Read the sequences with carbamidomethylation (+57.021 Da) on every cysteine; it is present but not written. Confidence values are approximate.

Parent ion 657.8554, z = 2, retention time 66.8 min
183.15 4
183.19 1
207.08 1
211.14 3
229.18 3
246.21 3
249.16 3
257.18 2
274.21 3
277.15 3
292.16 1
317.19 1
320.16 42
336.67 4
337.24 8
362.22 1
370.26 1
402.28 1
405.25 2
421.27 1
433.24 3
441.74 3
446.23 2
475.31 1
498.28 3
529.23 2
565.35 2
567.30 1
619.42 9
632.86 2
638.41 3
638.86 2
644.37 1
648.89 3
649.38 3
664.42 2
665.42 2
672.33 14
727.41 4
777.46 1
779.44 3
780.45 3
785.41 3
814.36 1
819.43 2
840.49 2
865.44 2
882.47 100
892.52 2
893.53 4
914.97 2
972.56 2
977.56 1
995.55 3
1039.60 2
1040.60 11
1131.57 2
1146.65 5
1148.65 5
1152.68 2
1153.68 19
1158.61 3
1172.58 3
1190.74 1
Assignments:
- internal IP-CO, 183.15
- internal IP, 211.14
- internal YI-CO, 249.16
- internal YI, 277.15
- a2, 292.16
- y3, 317.19
- b2, 320.16
- y6 2+, 336.67
- a3, 405.25
- b3, 433.24
- y8 2+, 441.74
- y4, 446.23
- y9 2+, 498.28
- y6, 672.33
- y7, 785.41
- y8-NH3, 865.44
- y8, 882.47
- y9, 995.55
- y10, 1158.61
Sequence: [Carbamyl]-IYIPLPEEAAR - high
Calculated mass: 1313.6980 Da; Error: -1.3 ppm; Intensity explained: 59%; Backbone bonds with an ion: 7 of 10; From protein: Vacuolar protein sorting-associated protein 4A (VPS4A, Q9UN37); Organism: Homo sapiens; Measured neutral mass: 1313.696 Da; Order not fixed by the main ion series: P6-E7, A9-R11

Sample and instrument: The sample material stems from Homo sapiens. Sample conditions: strain: BT-474; material: cultured breast cancer cells; extract: full proteome, hydrophilic strong anion exchange fractionation; fraction: 12. Enzyme used for proteolysis: trypsin. The method of fragmentation was HCD.